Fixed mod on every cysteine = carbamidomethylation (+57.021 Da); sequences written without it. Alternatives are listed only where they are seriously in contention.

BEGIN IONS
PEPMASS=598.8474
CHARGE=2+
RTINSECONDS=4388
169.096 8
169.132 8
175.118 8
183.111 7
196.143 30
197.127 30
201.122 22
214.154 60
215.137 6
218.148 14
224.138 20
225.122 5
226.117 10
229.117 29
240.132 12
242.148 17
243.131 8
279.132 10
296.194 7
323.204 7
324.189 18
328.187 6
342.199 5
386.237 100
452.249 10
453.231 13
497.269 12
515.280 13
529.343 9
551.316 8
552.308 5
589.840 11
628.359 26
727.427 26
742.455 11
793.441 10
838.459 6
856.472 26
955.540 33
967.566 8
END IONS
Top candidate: QIVEVLEPAAK (secure, 99%)
Chemical formula: C54H93N13O17
Calculated mass: 1195.6812 Da
Mass error: -0.8 ppm
Explained intensity: 79%
Precursor neutral mass: 1195.680 Da
Order not fixed by the main ion series: Q1-I2, P8-A9, A10-K11
Peak labels:
y4 386.24
a2 214.15
y9 955.54
int. VE 229.12
y8 856.47
y7 727.43
y6 628.36
y2-NH3 201.12
b2-H2O 224.14
b3-NH3 324.19
b2 242.15
y2 218.15
b4-NH3 453.23
y5 515.28
y5-H2O 497.27
int. PAA 240.13
parent-H2O++ 589.84
b4-H2O 452.25
b7-H2O 793.44
int. LE 243.13
b5-H2O 551.32
int. PA 169.10
b3-H2O 323.20
int. VEV 328.19
int. LE-CO 215.14
y8-H2O 838.46
b2-NH3 225.12
int. IVE 342.20

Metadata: Digestion protease: trypsin. Fragmentation was carried out by HCD, with Q Exactive as the instrument.